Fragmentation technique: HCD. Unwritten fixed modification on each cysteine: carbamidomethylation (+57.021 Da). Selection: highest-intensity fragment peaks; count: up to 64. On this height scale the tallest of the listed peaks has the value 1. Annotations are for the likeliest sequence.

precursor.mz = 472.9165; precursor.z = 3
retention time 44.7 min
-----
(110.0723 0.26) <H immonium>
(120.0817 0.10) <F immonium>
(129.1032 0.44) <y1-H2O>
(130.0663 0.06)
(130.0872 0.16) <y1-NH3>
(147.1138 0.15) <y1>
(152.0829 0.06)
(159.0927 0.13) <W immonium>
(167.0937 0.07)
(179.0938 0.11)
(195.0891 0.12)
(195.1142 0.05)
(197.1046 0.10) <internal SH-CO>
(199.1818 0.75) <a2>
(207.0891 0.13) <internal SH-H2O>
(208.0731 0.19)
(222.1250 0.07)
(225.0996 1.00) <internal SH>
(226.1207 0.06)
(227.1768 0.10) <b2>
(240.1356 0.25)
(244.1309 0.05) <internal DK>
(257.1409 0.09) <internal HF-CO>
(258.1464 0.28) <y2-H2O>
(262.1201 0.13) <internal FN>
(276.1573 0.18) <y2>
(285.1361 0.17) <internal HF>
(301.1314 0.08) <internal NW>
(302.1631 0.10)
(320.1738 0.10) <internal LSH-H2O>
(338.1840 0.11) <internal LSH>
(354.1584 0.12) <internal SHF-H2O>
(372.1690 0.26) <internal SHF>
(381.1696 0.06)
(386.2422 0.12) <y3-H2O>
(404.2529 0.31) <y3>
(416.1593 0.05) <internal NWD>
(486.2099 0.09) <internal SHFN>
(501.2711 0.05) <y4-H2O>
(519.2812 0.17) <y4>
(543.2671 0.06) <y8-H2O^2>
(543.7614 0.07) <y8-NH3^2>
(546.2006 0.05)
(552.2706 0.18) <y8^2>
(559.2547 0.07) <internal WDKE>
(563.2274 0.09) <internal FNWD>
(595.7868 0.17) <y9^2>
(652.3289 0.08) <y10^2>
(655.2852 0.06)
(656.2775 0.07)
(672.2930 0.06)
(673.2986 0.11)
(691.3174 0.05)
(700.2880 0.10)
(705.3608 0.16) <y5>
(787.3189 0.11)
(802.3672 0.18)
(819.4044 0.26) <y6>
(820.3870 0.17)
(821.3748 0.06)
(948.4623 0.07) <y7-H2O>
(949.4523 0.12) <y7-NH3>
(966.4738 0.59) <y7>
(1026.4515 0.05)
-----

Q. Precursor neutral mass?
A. With 1.00728 as the proton mass, (m/z − 1.00728) × 3 = 1415.728 Da.

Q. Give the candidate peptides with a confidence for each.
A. LLSHFNWDKEK (almost certain, 99%)

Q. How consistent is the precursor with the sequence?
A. The m/z calculates to 472.9139, so the error is +5.6 ppm.